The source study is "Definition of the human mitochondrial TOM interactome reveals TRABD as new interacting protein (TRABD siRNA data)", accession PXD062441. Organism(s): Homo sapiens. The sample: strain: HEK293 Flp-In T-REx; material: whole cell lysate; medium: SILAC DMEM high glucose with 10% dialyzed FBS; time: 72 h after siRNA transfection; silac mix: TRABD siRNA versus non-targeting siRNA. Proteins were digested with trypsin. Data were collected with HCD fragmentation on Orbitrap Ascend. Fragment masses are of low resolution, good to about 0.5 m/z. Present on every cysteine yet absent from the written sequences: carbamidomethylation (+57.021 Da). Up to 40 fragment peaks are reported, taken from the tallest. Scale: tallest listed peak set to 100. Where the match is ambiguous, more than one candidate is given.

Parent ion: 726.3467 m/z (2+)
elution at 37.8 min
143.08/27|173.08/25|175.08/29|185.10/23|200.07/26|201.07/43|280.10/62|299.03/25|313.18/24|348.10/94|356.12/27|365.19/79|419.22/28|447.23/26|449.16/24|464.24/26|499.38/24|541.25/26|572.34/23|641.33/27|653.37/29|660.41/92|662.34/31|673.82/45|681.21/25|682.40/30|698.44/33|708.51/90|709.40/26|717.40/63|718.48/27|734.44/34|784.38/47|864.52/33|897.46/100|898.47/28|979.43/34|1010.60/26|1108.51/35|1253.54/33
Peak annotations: 464.24 -> y4, 660.41 -> y6 +PV, 864.52 -> y8 +GF, 979.43 -> y9 +D, 1108.51 -> y10 +E, 447.23 -> y4-17, 717.40 -> precursor-18^2+
Proposed peptide: ETLEDGFPVHDGK[Label:13C(6)15N(2)]
Reliability: tentative